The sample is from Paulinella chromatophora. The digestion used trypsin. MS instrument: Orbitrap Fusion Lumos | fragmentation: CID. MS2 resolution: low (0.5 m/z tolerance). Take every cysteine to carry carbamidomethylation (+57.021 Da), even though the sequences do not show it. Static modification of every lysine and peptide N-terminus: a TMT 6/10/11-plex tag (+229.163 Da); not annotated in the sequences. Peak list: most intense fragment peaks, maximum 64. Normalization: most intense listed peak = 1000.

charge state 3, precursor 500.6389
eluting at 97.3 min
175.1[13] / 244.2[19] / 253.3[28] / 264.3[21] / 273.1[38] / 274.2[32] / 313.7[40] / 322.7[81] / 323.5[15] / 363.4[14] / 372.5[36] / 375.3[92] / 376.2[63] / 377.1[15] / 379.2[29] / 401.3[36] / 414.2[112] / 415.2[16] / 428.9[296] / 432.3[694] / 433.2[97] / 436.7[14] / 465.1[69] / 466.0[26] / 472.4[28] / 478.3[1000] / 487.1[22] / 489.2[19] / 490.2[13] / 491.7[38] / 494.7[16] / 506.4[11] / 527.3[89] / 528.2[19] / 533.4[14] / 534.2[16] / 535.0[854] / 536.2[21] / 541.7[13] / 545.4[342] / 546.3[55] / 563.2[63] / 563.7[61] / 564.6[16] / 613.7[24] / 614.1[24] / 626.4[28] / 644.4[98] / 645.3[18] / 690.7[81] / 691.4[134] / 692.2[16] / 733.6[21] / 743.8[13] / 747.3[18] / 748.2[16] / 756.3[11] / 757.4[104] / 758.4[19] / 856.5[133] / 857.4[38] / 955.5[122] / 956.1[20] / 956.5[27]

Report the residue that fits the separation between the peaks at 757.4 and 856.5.
A difference of 99.1 is observed; it matches valine (V), residue mass 99.1.

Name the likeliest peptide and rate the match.
  LEVGEVVIGTVR 0.99

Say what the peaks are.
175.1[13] [none] / 244.2[19] [none] / 253.3[28] [none] / 264.3[21] [none] / 273.1[38] [y5++] / 274.2[32] [none] / 313.7[40] [y6-H2O++] / 322.7[81] [y6++] / 323.5[15] [none] / 363.4[14] [none] / 372.5[36] [y7++] / 375.3[92] [y3] / 376.2[63] [none] / 377.1[15] [none] / 379.2[29] [none] / 401.3[36] [none] / 414.2[112] [y4-H2O] / 415.2[16] [y4-H2O M+1] / 428.9[296] [b6++] / 432.3[694] [y4] / 433.2[97] [y4 M+1] / 436.7[14] [none] / 465.1[69] [none] / 466.0[26] [none] / 472.4[28] [none] / 478.3[1000] [b7++] / 487.1[22] [none] / 489.2[19] [none] / 490.2[13] [none] / 491.7[38] [none] / 494.7[16] [none] / 506.4[11] [none] / 527.3[89] [y5-H2O] / 528.2[19] [y5-H2O M+1] / 533.4[14] [none] / 534.2[16] [none] / 535.0[854] [b8++] / 536.2[21] [none] / 541.7[13] [none] / 545.4[342] [y5] / 546.3[55] [y5 M+1] / 563.2[63] [none] / 563.7[61] [none] / 564.6[16] [none] / 613.7[24] [none] / 614.1[24] [none] / 626.4[28] [y6-H2O] / 644.4[98] [y6] / 645.3[18] [y6 M+1] / 690.7[81] [none] / 691.4[134] [none] / 692.2[16] [none] / 733.6[21] [none] / 743.8[13] [none] / 747.3[18] [none] / 748.2[16] [none] / 756.3[11] [none] / 757.4[104] [b5] / 758.4[19] [b5 M+1] / 856.5[133] [b6] / 857.4[38] [b6 M+1] / 955.5[122] [b7] / 956.1[20] [none] / 956.5[27] [none]

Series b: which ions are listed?
b5, b6, b7 and b8.

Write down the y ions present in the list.
y3, y4, y5, y6 and y7.

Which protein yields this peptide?
30S ribosomal protein S1 (rps1, B1X539), residues 211 to 222.

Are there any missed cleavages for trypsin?
Zero.